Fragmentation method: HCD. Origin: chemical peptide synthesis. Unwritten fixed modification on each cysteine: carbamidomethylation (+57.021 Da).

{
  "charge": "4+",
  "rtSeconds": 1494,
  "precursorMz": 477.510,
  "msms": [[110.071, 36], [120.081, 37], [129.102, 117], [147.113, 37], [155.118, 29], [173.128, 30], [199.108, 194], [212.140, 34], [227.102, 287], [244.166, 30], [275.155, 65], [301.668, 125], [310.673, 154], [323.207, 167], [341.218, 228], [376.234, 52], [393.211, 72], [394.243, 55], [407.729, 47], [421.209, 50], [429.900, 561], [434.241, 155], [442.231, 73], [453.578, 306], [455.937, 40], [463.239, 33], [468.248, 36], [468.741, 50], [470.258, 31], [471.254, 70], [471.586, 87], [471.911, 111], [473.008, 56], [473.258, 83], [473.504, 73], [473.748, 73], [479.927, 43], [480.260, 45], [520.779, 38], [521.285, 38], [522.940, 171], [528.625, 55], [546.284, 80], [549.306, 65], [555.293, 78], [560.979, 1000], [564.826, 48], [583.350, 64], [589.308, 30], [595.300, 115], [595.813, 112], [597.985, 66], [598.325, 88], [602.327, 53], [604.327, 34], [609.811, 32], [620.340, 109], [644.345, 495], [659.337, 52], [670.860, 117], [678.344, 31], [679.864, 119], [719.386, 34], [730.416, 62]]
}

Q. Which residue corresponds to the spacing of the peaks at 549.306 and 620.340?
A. The distance between the peaks is 71.034, which fits the residue mass of alanine (A), 71.037.

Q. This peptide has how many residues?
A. Peptide length = 17 residues.

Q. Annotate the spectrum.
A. 110.071 H immonium, 120.081 F immonium, 129.102 y1-H2O, 147.113 y1, 199.108 a2, 227.102 b2, 244.166 y2, 275.155 b5 2+, 301.668 b6-H2O 2+, 310.673 b6 2+, 323.207 y3-H2O, 341.218 y3, 393.211 b11 3+, 394.243 int PPKA, 421.209 b4, 429.900 y11 3+, 434.241 y7 2+, 442.231 b12 3+, 453.578 y12 3+, 470.258 y4, 473.008 prec-H2O 4+, 473.258 prec-NH3 4+, 479.927 b13 3+, 480.260 b13 3+ isotope, 520.779 b10 2+, 521.285 b10 2+ isotope, 522.940 b14 3+, 528.625 y14 3+, 546.284 y9 2+, 549.306 b5, 555.293 b15 3+, 560.979 y15 3+, 583.350 y5, 589.308 b11 2+, 595.813 y10 2+, 602.327 b6-H2O, 620.340 b6, 644.345 y11 2+, 670.860 y12-H2O 2+, 679.864 y12 2+, 719.386 b13 2+, 730.416 y6

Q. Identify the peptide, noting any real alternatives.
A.
1) PEPPKAPVSHHFLEPPK, probability 0.99

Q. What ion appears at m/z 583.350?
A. mz=583.350; ion=y5; description=the last 5 residues (LEPPK), charge 1+

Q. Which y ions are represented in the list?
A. y1, y2, y3, y4, y5, y6, y7, y9, y10, y11, y12, y14 and y15.